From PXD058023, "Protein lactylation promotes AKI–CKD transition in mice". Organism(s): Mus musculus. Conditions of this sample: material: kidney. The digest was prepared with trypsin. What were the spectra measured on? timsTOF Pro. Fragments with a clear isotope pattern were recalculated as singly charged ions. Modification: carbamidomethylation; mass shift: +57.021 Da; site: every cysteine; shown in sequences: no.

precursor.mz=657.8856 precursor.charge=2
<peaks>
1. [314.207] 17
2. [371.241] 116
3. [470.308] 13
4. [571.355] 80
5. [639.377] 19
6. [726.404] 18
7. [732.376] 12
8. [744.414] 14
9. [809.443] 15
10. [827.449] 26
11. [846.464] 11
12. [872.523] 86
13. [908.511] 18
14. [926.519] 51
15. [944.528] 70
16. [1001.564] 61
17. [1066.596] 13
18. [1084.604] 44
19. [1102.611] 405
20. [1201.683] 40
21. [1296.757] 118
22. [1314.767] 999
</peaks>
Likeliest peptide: IVTEK(hib)STVPVR
Posterior probability: 90%
Alternative assignments: none
Chemical formula: C58H103N15O19 | Calculated mass: 1313.7555 Da | Precursor error: +0.9 ppm | Protein's organism: Mus musculus | Precursor neutral mass: 1313.757 Da | Stretches of unproven order: K5-S6, P9-R11
Fragment annotation: y3 = 371.241, y4 = 470.308, y5 = 571.355, y7 = 872.523, y8 = 1001.564, y9 = 1102.611, y10 = 1201.683, b3 = 314.207, b6 = 744.414, b8 = 944.528, y9-H2O = 1084.604, b5-H2O = 639.377, b6-H2O = 726.404, b7-H2O = 827.449, b8-H2O = 926.519, parent = 1314.767